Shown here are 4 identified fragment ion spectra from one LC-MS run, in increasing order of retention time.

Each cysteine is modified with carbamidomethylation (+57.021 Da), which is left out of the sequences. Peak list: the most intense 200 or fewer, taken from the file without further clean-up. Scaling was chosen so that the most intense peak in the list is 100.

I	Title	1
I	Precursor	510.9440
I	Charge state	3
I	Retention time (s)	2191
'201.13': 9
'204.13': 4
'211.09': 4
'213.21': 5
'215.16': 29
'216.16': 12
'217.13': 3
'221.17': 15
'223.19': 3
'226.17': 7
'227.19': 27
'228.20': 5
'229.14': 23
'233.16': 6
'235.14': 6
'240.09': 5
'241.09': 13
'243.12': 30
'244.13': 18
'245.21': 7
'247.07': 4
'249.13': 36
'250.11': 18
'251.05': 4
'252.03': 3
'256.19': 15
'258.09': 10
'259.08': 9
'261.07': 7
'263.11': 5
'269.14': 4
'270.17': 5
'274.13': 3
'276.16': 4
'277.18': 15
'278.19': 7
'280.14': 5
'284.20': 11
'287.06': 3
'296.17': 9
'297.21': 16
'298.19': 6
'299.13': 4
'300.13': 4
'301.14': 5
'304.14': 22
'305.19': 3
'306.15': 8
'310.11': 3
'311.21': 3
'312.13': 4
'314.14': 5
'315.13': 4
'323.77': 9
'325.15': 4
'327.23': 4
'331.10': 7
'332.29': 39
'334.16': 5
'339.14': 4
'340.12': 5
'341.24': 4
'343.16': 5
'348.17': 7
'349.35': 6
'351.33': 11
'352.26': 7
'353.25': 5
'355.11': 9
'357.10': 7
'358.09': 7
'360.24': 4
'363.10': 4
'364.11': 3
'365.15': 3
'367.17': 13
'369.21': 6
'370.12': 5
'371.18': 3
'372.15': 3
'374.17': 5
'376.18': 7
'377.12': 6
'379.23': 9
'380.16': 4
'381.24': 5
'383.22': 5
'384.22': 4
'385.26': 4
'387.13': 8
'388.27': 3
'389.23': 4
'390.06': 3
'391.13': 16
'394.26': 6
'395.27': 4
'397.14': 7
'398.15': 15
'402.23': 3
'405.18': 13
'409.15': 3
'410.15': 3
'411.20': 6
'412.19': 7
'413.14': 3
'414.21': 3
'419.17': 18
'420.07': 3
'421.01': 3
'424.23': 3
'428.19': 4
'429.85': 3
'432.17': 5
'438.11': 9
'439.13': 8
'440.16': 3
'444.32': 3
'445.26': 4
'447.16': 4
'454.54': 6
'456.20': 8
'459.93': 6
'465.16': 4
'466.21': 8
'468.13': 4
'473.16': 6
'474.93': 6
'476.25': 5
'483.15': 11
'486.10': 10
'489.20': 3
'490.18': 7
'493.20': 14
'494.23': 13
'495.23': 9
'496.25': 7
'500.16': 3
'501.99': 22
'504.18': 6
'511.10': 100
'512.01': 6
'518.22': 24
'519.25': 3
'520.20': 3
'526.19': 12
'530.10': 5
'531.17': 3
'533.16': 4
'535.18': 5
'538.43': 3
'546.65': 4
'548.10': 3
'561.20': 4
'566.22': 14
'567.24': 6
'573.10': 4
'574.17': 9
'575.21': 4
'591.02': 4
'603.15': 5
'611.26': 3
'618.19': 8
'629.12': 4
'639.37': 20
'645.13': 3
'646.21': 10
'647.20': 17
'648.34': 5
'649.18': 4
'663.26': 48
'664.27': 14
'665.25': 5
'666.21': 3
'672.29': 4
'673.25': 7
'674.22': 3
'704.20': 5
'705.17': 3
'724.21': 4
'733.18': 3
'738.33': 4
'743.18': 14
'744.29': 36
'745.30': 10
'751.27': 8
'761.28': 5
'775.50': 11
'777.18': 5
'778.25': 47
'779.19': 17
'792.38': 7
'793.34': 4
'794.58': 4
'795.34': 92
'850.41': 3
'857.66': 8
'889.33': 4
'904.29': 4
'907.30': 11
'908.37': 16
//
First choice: IALGTPESVPAGAYGK
How sure: 90%
Molecular formula: C69H111N17O22
Precursor error: +0.8 ppm
Matched intensity: 9%
Labelled peaks: y2 (204.13); y3 (367.17); y4 (438.11); y6 (566.22); y7 (663.26); y7++ (332.29); b4 (355.11); b5 (456.20); y6 M+1 (567.24); y7 M+1 (664.27)

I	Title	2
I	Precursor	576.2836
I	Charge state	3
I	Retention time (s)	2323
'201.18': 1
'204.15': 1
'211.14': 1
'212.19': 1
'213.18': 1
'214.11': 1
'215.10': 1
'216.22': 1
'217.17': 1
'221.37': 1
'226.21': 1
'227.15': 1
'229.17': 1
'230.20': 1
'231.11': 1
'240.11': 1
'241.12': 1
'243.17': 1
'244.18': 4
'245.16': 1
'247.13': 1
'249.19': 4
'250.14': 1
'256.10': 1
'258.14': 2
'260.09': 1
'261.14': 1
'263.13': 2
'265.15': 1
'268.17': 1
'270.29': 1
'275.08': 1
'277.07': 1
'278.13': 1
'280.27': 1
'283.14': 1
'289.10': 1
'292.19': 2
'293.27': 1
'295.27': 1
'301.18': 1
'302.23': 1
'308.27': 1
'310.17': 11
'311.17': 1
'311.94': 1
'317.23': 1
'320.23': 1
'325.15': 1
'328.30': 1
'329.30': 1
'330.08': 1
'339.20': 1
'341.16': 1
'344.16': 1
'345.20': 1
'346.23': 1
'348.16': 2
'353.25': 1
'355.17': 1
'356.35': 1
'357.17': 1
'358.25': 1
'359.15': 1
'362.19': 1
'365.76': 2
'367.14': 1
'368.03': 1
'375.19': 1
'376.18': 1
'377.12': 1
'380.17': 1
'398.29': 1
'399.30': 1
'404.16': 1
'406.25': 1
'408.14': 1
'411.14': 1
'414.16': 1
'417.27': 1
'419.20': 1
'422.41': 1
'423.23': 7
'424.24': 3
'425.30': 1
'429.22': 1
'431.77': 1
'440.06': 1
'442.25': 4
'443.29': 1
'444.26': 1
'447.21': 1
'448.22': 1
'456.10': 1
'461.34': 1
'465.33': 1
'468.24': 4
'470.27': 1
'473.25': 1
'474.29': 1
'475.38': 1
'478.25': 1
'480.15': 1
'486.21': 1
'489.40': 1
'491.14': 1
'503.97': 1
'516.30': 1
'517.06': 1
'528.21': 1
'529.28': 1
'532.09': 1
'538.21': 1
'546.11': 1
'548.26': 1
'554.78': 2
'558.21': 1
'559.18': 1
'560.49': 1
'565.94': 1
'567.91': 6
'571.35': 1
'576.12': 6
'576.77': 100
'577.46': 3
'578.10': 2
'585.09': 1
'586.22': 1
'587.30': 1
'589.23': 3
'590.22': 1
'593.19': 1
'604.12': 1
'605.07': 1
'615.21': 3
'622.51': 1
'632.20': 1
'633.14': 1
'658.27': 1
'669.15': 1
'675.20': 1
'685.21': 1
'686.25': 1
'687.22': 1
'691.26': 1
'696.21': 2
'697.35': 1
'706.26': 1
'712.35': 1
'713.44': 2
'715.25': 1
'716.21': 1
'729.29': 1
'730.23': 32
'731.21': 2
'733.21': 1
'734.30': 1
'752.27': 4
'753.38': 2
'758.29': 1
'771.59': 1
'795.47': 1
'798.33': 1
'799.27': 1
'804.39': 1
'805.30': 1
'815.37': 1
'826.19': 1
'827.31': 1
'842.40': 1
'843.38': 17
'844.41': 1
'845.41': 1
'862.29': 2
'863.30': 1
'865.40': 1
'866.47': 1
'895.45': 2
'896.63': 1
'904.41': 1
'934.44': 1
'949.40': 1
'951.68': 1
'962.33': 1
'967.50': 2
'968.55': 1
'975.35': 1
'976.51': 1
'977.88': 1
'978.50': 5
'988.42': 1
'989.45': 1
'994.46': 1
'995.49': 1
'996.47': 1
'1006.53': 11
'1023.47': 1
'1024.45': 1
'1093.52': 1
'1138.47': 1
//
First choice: TKEDMQELYFPTPK
How sure: 99%
Molecular formula: C78H119N17O25S
Precursor error: +0.3 ppm
Matched intensity: 9%
Labelled peaks: y2 (244.18); y3 (345.20); y4 (442.25); y5 (589.23); y6 (752.27); y7 (865.40); y8 (994.46); b2 (230.20); b4 (474.29); b7 (862.29); b7++ (431.77); b8 (975.35); y4 M+1 (443.29); b4 M+1 (475.38); y5 M+1 (590.22); y6 M+1 (753.38); b7 M+1 (863.30); y7 M+1 (866.47); b8 M+1 (976.51); y8 M+1 (995.49)

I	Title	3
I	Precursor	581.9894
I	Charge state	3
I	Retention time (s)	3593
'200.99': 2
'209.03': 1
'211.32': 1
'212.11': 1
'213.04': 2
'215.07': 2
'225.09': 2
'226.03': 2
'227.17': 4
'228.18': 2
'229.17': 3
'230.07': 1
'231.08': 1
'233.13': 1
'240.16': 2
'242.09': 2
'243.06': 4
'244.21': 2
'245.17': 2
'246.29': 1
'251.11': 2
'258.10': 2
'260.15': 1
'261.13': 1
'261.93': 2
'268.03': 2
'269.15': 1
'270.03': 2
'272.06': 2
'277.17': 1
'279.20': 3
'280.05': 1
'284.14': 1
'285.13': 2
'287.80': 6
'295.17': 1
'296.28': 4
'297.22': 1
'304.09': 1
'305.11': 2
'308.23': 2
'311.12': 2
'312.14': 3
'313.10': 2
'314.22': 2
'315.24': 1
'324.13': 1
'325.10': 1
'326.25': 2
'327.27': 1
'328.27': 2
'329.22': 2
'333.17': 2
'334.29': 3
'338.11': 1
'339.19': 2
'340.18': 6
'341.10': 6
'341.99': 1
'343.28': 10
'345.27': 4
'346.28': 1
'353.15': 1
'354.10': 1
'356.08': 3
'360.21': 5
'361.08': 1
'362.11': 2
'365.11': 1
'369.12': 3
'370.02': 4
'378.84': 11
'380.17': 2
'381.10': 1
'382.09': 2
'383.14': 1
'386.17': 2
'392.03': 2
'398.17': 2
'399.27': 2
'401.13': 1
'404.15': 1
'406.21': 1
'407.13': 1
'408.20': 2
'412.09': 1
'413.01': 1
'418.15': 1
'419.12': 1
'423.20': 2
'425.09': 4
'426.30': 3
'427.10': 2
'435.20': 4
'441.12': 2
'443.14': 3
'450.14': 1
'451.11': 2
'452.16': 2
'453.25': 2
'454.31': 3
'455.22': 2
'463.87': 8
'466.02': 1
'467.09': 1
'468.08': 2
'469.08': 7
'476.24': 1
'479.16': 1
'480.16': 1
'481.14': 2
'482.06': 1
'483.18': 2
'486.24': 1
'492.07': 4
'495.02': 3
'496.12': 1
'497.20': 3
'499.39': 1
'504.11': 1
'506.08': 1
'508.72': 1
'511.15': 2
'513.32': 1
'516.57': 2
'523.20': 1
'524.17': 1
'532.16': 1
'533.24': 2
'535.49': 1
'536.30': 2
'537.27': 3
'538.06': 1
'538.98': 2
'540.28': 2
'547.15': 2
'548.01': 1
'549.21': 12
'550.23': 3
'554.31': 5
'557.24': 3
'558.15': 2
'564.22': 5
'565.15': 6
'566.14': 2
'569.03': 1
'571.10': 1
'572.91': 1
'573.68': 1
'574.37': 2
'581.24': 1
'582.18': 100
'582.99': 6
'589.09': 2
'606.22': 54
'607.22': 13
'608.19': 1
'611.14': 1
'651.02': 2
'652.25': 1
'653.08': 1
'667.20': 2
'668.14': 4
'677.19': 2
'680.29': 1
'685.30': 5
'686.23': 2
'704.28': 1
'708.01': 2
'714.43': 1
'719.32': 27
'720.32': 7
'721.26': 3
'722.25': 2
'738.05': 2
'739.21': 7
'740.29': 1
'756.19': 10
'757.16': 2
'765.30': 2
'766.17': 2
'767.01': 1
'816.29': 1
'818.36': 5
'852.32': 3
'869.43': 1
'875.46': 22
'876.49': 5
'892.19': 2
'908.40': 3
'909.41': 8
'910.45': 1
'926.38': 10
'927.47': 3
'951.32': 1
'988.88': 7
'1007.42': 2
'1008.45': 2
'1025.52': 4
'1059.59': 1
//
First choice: QNSLNQALGVLGGFGLR
How sure: 99%
Molecular formula: C76H126N24O23
Precursor error: +2.1 ppm
Matched intensity: 34%
Labelled peaks: y5 (549.21); y6 (606.22); y7 (719.32); y7++ (360.21); y8 (818.36); y9 (875.46); y11 (1059.59); b2 (243.06); b4 (443.14); b6 (685.30); b6++ (343.28); b7 (756.19); b7++ (378.84); b9 (926.38); b9++ (463.87); b4-H2O (425.09); b7-NH3 (739.21); y5 M+1 (550.23); y6 M+1 (607.22); b6 M+1 (686.23); y7 M+1 (720.32); b7-NH3 M+1 (740.29); b7 M+1 (757.16); y9 M+1 (876.49); b9 M+1 (927.47)

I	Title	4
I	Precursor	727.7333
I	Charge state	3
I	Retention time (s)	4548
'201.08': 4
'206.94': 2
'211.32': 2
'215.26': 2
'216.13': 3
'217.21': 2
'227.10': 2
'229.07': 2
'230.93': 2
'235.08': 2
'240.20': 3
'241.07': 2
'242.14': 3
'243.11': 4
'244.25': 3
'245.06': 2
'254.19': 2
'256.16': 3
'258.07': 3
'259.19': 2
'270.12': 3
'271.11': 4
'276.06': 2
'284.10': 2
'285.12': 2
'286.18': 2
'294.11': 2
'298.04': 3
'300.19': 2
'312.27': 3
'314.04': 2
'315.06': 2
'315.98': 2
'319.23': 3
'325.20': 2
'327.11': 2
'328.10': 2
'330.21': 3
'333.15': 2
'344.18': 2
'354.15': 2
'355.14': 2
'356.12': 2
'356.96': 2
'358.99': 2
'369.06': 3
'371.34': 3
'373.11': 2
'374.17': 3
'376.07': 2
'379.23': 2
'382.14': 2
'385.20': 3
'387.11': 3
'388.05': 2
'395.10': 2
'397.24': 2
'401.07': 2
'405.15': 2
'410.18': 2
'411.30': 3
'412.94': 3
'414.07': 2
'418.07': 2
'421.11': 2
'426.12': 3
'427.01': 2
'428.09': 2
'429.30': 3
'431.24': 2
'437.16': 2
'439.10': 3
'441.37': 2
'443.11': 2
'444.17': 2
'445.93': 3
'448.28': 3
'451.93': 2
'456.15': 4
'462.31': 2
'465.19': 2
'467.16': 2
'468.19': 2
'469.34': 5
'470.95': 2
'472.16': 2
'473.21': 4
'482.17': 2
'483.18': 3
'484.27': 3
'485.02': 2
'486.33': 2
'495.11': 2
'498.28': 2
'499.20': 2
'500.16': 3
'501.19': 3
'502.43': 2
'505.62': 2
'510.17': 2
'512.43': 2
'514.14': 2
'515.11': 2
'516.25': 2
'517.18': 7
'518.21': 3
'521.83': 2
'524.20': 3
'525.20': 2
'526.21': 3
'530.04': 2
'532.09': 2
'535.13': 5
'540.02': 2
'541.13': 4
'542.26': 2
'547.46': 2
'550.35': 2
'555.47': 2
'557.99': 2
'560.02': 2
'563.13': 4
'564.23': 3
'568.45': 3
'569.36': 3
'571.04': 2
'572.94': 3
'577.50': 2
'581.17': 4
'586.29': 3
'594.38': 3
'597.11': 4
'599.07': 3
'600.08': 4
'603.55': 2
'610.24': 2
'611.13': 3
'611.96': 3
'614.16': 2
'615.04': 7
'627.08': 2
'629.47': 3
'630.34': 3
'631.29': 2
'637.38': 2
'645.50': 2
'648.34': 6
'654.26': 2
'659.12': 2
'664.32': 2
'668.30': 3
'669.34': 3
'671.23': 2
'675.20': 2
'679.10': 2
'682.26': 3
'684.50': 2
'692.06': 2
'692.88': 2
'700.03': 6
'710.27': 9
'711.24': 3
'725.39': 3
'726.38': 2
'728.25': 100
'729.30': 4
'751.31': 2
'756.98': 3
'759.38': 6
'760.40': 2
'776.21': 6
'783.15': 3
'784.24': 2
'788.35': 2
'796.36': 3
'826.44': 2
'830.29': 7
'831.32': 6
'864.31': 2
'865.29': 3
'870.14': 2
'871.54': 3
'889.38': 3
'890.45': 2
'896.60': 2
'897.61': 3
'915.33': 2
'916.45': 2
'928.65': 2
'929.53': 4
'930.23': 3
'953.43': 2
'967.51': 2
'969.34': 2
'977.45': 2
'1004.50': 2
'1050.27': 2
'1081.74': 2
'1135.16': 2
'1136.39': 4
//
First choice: IGAEGPEEIAVSVVAEIIQTR
How sure: 90%
Molecular formula: C95H161N25O33
Precursor error: +4.2 ppm
Matched intensity: 9%
Labelled peaks: y2 (276.06); y4 (517.18); y6 (759.38); y7 (830.29); y8 (929.53); y13++ (700.03); b3 (242.14); b7 (654.26); b8 (783.15); b10 (967.51); b10++ (484.27); b16++ (776.21); y4 M+1 (518.21); y6 M+1 (760.40); b8 M+1 (784.24)

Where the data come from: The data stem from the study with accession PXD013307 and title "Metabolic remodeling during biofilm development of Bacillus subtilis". Taxonomy: Bacillus subtilis subsp. subtilis NCIB 3610 = ATCC 6051 = DSM 10. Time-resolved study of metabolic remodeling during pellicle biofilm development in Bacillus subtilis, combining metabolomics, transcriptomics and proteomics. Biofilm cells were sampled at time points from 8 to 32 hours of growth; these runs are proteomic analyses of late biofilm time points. Experimental condition: strain: NCIB 3610; material: pellicle biofilm cells; time: 28 h. Proteins were digested with trypsin. Fragmentation used: HCD. Fragment m/z values are accurate only to about 0.5.